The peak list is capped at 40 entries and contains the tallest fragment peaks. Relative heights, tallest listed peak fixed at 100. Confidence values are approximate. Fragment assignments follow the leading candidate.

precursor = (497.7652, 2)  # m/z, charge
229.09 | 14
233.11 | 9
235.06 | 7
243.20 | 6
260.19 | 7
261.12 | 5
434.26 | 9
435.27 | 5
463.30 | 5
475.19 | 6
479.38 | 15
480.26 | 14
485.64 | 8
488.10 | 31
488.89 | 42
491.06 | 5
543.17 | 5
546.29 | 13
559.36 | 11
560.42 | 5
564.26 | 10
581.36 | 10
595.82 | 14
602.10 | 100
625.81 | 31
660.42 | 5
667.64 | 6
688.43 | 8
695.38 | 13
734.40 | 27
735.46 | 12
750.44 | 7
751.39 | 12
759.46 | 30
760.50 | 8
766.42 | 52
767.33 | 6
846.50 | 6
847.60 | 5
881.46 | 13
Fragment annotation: y2 +LK 260.19; y4 +SS 434.26; y5 +F 581.36; y6 +N 695.38; y7 +A 766.42; y8 +D 881.46; b2 +LD 229.09; y2-NH3 243.20; y5-NH3 564.26; b5-H2O 543.17; precursor-H2O²⁺ 488.89; y7 M+1 767.33
Top candidate: LDANFSSLK
Probability correct: 99%
Elemental formula: C44H71N11O15
Calculated monoisotopic mass: 993.5131 Da
Mass error: +2.7 ppm
Share of listed intensity explained: 31%
Backbone bonds with an ion: 6 of 8
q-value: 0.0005
From protein: Blue-light photoreceptor (pfyP, O34627)
Location: 238-246
Protein's organism: Bacillus subtilis

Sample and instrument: In terms of species, the sample is from Bacillus subtilis subsp. subtilis str. 168. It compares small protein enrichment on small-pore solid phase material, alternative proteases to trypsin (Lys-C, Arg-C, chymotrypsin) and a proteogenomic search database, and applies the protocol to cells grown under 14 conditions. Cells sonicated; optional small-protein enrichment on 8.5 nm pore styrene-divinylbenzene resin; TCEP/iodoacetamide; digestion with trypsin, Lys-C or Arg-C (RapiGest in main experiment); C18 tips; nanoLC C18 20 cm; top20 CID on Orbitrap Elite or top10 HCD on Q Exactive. The sample: strain: 168 trp+; material: cells; extract: trypsin digest; method: LTQ Orbitrap Elite, CID. Proteolysis was carried out with trypsin. How were the ions fragmented? By CID. Expect fragment mass errors of up to 0.5 m/z.